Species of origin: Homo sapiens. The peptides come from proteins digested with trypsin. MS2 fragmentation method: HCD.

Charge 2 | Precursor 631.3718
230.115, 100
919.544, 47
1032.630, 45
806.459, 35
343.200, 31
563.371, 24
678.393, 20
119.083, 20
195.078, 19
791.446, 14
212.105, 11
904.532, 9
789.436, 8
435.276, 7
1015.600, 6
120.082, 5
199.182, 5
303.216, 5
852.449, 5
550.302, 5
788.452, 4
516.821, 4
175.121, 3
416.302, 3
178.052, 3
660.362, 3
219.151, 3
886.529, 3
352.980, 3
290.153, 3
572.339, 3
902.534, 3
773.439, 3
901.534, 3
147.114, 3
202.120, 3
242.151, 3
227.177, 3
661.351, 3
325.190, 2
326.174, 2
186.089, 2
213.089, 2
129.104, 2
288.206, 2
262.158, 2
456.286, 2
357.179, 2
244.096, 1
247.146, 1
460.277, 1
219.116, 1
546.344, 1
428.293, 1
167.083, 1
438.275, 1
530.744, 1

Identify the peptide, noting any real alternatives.
TQIIQDFLRK, 99%

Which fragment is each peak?
120.08 F immonium, 129.10 y1-H2O, 147.11 y1, 199.18 int. II-CO, 202.12 a2, 212.11 b2-H2O, 213.09 b2-NH3, 227.18 int. II, 230.12 b2, 242.15 int. QI, 244.10 int. QD, 303.22 y2, 325.19 b3-H2O, 326.17 b3-NH3, 343.20 b3, 357.18 int. IQD, 416.30 y3, 428.29 a4, 438.28 b4-H2O, 456.29 b4, 460.28 y7^2, 516.82 y8^2, 546.34 y4-NH3, 563.37 y4, 572.34 y9-NH3^2, 678.39 y5, 788.45 y6-H2O, 789.44 y6-NH3, 806.46 y6, 901.53 y7-H2O, 902.53 y7-H2O M+1, 919.54 y7, 1015.60 y8-NH3, 1032.63 y8

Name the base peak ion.
The m/z 230.115 peak is b2, meaning the first 2 residues (TQ), charge 1+.

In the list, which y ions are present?
y1, y2, y3, y4, y5, y6, y7 and y8.

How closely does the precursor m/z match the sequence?
Error in ppm: +7.9 (calculated m/z 631.3668).

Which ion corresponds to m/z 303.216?
m/z 303.216 is identified as y2, representing the last 2 residues (RK), charge 1+.